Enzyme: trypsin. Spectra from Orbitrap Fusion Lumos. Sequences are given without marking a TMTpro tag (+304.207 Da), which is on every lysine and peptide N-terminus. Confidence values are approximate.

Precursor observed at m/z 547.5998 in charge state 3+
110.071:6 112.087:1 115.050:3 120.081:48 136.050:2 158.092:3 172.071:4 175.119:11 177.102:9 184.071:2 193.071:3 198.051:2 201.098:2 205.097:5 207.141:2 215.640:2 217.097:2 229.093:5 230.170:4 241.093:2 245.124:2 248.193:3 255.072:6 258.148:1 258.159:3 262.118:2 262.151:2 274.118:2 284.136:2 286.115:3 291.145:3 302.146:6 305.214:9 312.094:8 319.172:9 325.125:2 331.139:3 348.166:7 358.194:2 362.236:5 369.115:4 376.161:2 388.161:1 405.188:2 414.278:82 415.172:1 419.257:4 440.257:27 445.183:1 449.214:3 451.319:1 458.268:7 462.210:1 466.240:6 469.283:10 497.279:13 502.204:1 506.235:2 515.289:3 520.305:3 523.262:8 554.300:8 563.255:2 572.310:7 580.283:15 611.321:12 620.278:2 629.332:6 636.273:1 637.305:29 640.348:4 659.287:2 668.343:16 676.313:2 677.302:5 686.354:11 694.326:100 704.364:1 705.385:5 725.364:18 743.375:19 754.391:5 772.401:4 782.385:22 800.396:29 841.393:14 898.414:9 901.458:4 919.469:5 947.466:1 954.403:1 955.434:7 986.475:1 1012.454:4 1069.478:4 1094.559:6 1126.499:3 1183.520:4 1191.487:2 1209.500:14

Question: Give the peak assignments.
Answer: 175.12 [y1], 262.15 [y2], 319.17 [y3], 466.24 [y4], 523.26 [y5], 580.28 [y6], 637.31 [y7], 694.33 [y8], 841.39 [y9], 898.41 [y10], 955.43 [y11], 1012.45 [y12], 1069.48 [y13], 1126.50 [y14], 1183.52 [y15], 458.27 [b1], 515.29 [b2], 258.15 [b2^2], 572.31 [b3], 629.33 [b4], 686.35 [b5], 743.38 [b6], 800.40 [b7], 947.47 [b8], 158.09 [y1-NH3], 245.12 [y2-NH3], 302.15 [y3-NH3], 449.21 [y4-NH3], 506.24 [y5-NH3], 563.26 [y6-NH3], 620.28 [y7-NH3], 676.31 [y8-H2O], 677.30 [y8-NH3], 497.28 [b2-H2O], 554.30 [b3-H2O], 611.32 [b4-H2O], 668.34 [b5-H2O], 725.36 [b6-H2O], 782.39 [b7-H2O], 986.48 [b9-H2O], 772.40 [a7], 919.47 [a8], 115.05 [int GG], 172.07 [int GGG], 177.10 [int GF-CO], 205.10 [int GF], 229.09 [int GGGG], 262.12 [int GGF], 110.07 [imm(H)], 112.09 [imm(R-NH3)], 120.08 [imm(F)], 305.21 [whole tag]

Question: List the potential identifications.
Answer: H(ox)GGGGGGFGGGGFGSR [0.90]

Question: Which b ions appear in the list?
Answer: b1, b2, b3, b4, b5, b6, b7 and b8.

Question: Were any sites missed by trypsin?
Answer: Missed sites: 0.